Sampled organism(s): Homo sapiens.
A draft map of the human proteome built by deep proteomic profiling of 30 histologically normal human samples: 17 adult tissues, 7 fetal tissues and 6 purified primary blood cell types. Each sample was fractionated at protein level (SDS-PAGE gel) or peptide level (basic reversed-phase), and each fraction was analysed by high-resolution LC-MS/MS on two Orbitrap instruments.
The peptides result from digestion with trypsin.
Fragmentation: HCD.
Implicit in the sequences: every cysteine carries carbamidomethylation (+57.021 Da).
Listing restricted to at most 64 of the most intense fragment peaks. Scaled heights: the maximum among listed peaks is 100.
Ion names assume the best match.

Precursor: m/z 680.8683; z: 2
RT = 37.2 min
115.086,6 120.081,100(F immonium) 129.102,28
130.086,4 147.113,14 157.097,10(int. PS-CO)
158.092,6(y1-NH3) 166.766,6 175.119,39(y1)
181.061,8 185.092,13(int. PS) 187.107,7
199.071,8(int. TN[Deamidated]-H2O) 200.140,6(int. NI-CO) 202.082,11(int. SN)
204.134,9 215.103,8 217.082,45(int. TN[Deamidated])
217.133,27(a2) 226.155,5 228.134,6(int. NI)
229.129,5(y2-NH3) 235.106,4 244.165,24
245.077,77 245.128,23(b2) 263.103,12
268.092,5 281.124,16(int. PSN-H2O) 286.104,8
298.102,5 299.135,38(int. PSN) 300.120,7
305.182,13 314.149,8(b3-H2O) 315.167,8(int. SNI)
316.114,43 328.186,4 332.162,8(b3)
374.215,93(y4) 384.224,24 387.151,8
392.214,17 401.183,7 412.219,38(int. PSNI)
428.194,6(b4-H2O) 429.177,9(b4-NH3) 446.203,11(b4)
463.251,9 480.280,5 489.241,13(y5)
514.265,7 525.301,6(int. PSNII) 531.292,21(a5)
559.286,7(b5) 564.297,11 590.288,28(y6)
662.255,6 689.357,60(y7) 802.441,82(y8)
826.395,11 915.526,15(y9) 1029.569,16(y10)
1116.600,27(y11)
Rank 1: FPSNIIVTN[Deamidated]GAAR - very high
Mods: deamidation on N9 | Chemical formula: C60H97N17O19 | Backbone bonds with an ion: 9 of 12 | Protein: Proline and serine-rich protein 2 (PROSER2, Q86WR7) | Location: 253-265 | Protein's organism: Homo sapiens
Probably mixed in: DEAAFFDTASTGK [z=2] - y1 147.11, y2 204.13, b2 245.08, y3 305.18, b3 316.11, b4 387.15, y4 392.21, y5 463.25, y6 564.30, y8 826.40